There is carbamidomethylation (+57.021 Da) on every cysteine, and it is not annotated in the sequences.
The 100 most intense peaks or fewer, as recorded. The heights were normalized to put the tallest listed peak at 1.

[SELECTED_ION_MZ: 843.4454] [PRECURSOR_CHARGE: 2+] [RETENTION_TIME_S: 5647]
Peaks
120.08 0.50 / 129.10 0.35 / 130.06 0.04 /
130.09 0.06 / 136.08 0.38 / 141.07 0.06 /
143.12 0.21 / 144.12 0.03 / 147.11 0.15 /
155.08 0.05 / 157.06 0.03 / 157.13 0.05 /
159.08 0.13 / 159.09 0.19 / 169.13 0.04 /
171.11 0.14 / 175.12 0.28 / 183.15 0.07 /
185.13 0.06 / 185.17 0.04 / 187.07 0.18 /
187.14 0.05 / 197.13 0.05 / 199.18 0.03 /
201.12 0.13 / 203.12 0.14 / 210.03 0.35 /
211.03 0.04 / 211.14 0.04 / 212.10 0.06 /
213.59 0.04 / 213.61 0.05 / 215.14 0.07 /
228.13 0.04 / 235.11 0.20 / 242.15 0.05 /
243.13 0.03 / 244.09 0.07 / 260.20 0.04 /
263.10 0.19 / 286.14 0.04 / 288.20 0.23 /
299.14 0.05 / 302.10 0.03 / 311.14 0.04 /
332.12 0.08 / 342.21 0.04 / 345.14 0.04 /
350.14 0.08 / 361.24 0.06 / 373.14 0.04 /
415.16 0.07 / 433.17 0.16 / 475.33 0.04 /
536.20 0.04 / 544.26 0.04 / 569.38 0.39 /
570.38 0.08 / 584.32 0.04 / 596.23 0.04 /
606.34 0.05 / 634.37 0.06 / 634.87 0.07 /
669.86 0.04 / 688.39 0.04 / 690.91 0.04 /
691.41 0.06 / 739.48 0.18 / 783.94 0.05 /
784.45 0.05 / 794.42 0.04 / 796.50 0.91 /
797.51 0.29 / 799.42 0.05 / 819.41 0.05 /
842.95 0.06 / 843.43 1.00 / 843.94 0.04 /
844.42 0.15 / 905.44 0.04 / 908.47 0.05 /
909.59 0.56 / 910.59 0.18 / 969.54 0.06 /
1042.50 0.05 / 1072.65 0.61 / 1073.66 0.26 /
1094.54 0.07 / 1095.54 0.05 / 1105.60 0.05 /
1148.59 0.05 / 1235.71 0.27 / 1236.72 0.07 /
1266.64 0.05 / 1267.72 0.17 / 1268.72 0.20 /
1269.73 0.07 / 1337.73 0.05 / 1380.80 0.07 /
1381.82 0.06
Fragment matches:
y1 +R	175.12
y2 +I	288.20
y5 +PIA	569.38
y7 +GI	739.48
y8 +G	796.50
y9 +L	909.59
y10 +Y	1072.65
y11 +Y	1235.71
b2 +DF	263.10
b3 +S	350.14
b3-H2O	332.12
b4-H2O	433.17
b5-H2O	596.23
a2	235.11
internal LG-CO	143.12
internal IA-CO	157.13
internal LG	171.11
internal IP-CO	183.15
internal IA	185.13
internal IP	211.14
internal LGG	228.13
Imm-F	120.08
Imm-Y	136.08
internal LG-CO+i	144.12
y5+i	570.38
y8+i	797.51
y9+i	910.59
y10+i	1073.66
y11+i	1236.72
Call: DFSTYYLGGIPIAIR
Assignment confidence: 0.99
Calculated monoisotopic mass: 1684.8825 Da
Mass error: -3.7 ppm
Intensity explained: 52%
From protein: Laminin subunit alpha-3 (LAMA3, Q16787)
Residues: 2710-2724
Order not fixed by the main ion series: D1-F2, G9-I10, P11-A13

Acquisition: Material from Homo sapiens was analysed. Fragmentation: HCD.